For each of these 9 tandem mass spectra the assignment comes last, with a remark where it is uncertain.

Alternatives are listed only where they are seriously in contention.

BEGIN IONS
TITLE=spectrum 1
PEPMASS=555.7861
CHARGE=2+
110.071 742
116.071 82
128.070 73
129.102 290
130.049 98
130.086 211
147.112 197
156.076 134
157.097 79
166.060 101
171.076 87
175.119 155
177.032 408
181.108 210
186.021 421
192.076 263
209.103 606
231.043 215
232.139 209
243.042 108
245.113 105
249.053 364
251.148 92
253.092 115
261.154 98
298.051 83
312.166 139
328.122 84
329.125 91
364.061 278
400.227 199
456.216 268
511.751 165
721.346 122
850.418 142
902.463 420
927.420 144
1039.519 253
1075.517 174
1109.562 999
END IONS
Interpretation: no reliable match

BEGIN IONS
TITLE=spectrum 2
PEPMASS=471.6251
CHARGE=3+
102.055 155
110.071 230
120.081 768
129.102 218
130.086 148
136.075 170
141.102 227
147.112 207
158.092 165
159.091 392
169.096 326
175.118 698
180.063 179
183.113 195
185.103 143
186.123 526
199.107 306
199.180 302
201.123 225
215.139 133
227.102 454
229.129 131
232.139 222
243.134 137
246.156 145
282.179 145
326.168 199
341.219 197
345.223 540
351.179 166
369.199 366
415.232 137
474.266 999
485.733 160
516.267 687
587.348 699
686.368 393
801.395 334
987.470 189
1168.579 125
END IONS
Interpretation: LIK[+57.0215]PFGILEVAR
Assignment confidence: 35%
Fragment annotation: {"y(1)": 175.118, "y(2)": 246.156, "y(3)": 345.223, "y(4)": 474.266, "y(5)": 587.348, "y(1)-17": 158.092, "y(2)-17": 229.129, "a(2)": 199.180, "internal PFGI": 415.232, "immonium E": 102.055, "immonium F": 120.081}

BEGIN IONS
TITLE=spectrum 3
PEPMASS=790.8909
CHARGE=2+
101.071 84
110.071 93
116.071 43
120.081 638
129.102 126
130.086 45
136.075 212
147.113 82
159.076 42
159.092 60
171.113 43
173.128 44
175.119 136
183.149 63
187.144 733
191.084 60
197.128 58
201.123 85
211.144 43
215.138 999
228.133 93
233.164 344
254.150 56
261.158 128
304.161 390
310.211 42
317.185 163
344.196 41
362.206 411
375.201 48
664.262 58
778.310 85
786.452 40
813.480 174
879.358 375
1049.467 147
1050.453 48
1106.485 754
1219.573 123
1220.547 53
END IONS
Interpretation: TIFIGGITNGMD[+57.0215]ER
Assignment confidence: 45%
Close rivals: TIFIGGITNGM[+57.0215]DER (30%)
Localization is not certain.
Fragment annotation (first sequence): {"y(1)": 175.119, "y(2)": 304.161, "y(5)": 664.262, "y(6)": 778.310, "y(7)": 879.358, "y(9)": 1049.467, "y(10)": 1106.485, "y(11)": 1219.573, "b(2)": 215.138, "b(3)": 362.206, "b(2)-18": 197.128, "b(3)-18": 344.196, "a(2)": 187.144, "internal IG": 171.113, "internal IGG": 228.133, "internal IF-28": 233.164, "internal IF": 261.158, "internal FIGG": 375.201, "immonium F": 120.081}

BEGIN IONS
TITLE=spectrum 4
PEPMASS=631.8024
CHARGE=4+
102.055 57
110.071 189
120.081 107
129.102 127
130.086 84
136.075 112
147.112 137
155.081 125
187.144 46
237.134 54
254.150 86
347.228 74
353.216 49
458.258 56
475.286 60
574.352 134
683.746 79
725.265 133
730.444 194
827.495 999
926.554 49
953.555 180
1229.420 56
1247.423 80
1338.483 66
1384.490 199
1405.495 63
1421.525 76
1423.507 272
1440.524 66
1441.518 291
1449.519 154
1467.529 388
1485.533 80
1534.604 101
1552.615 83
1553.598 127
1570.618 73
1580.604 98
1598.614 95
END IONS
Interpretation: ENTEGEYSGIEHTIVPGVVQSIK, carrying a calcium ion in place of two protons (+37.947 Da) at an undetermined site
Assignment confidence: 40%
Fragment annotation: {"y(1)": 147.112, "y(3)": 347.228, "y(4)": 475.286, "y(5)": 574.352, "y(7)": 730.444, "y(8)": 827.495, "y(9)": 926.554, "b(11)": 1247.423, "b(12)": 1384.490, "b(13)": 1485.533, "b(14)": 1598.614, "y(1)-18": 129.102, "y(1)-17": 130.086, "y(4)-17": 458.258, "b(11)-18": 1229.420, "b(12)-18^2": 683.746, "b(13)-18": 1467.529, "b(14)-18": 1580.604, "a(1)": 102.055, "a(14)": 1570.618, "internal PG": 155.081, "internal VPG": 254.150, "internal VPGV": 353.216, "immonium H": 110.071, "immonium Y": 136.075}

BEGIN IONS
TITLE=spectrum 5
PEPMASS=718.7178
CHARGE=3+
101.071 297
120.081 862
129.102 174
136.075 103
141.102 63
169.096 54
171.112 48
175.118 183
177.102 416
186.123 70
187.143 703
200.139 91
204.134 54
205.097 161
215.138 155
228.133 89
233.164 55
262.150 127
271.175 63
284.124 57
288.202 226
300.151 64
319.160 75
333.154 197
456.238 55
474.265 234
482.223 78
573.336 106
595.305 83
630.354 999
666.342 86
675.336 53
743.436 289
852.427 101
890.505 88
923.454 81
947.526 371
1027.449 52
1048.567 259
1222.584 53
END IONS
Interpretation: GFQVFDK[+57.0215]NLTGFIGVGELR
Assignment confidence: 60%
Close rivals: GFQVFD[+57.0215]KNLTGFIGVGELR (5%)
Localization is not certain.
Fragment annotation (first sequence): {"y(1)": 175.118, "y(2)": 288.202, "y(4)": 474.265, "y(5)": 573.336, "y(6)": 630.354, "y(7)": 743.436, "y(8)": 890.505, "y(9)": 947.526, "y(10)": 1048.567, "b(2)": 205.097, "b(3)": 333.154, "y(2)-17": 271.175, "b(10)-18^2": 595.305, "a(2)": 177.102, "internal IG": 171.112, "internal LT-28": 187.143, "internal QV-28": 200.139, "internal LT": 215.138, "internal QV": 228.133, "immonium Q": 101.071, "immonium F": 120.081}

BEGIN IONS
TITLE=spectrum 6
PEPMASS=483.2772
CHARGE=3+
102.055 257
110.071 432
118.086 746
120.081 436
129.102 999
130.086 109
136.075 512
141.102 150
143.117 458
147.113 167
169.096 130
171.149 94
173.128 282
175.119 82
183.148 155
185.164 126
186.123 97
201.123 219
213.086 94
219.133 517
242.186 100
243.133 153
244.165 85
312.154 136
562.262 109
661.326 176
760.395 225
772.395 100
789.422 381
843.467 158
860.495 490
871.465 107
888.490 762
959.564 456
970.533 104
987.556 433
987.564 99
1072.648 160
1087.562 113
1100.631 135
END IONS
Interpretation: KVGGFK[+57.0215]DVVLETV
Assignment confidence: 40%
Close rivals: K[+57.0215]VGGFKDVVLETV (25%)
Localization is not certain.
Fragment annotation (first sequence): {"y(1)": 118.086, "y(2)": 219.133, "b(7)": 789.422, "b(8)": 888.490, "b(9)": 987.564, "b(10)": 1100.631, "y(2)-18": 201.123, "b(7)-17": 772.395, "b(8)-17": 871.465, "b(9)-17": 970.533, "a(8)": 860.495, "a(9)": 959.564, "a(10)": 1072.648, "immonium E": 102.055, "immonium F": 120.081}

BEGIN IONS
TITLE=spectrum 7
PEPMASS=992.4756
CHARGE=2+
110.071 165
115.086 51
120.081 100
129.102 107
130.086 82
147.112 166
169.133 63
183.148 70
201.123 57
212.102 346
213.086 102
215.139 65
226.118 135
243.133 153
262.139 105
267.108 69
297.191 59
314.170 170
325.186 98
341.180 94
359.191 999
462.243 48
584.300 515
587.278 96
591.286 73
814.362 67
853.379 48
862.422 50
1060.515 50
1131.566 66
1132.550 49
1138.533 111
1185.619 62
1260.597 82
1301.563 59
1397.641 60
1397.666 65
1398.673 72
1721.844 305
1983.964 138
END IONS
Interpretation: unknown

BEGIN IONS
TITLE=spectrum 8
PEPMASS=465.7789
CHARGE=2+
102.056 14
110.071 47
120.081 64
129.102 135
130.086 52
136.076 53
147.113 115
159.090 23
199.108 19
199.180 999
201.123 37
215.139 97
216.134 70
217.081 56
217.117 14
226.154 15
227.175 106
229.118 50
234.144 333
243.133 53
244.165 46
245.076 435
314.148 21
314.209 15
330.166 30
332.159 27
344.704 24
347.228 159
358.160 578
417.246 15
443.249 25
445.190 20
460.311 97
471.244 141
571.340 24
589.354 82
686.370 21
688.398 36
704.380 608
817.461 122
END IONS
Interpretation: no reliable match

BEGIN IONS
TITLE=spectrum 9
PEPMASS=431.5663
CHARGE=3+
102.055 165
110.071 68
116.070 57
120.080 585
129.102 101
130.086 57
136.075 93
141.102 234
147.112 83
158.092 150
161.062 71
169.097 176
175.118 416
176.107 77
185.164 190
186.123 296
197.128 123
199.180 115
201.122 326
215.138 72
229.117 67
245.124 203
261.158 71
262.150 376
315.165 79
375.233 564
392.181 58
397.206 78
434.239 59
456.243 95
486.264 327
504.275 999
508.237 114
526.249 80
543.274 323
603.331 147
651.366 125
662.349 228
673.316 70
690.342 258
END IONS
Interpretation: DIK[+57.0215]EFVELSR
Assignment confidence: 70%
Fragment annotation: {"y(1)": 175.118, "y(2)": 262.150, "y(3)": 375.233, "y(4)": 504.275, "b(2)": 229.117, "b(4)": 543.274, "b(5)": 690.342, "y(1)-17": 158.092, "y(2)-17": 245.124, "y(4)-18": 486.264, "b(3)-17": 397.206, "b(4)-17": 526.249, "b(5)-17": 673.316, "a(2)": 201.122, "a(5)": 662.349, "internal K[+57.0215]E": 315.165, "immonium E": 102.055, "immonium F": 120.080}

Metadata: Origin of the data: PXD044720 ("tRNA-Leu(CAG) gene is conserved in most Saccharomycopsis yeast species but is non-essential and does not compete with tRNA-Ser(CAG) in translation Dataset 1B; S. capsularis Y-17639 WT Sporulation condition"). The sample under study is from Saccharomycopsis capsularis. Enzyme used for proteolysis: trypsin. Instrument used: Q Exactive. Multiply charged fragments may be listed at their singly charged m/z, since the data were charge-deconvoluted.